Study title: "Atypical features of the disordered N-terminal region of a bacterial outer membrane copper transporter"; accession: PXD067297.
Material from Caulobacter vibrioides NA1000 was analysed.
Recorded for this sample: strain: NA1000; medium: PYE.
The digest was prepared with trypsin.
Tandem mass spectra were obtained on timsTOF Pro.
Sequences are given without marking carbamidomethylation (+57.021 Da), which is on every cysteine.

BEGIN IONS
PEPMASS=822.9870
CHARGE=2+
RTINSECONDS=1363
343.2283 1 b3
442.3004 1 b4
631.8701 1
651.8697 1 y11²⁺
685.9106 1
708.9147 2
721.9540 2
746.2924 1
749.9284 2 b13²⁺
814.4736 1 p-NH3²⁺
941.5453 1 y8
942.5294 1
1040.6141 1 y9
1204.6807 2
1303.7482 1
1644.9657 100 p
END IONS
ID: TKIVYVDRPVVVEK, probability 0.90
Mods: none; Monoisotopic mass: 1643.9610 Da; Precursor error: -1.0 ppm; Backbone bonds with an ion: 5 of 13; Protein: Articulin (CCNA_00711, A0A0H3C5D9); Position in protein: 49-62; Protein's organism: Caulobacter vibrioides; Observed mass: 1643.959 Da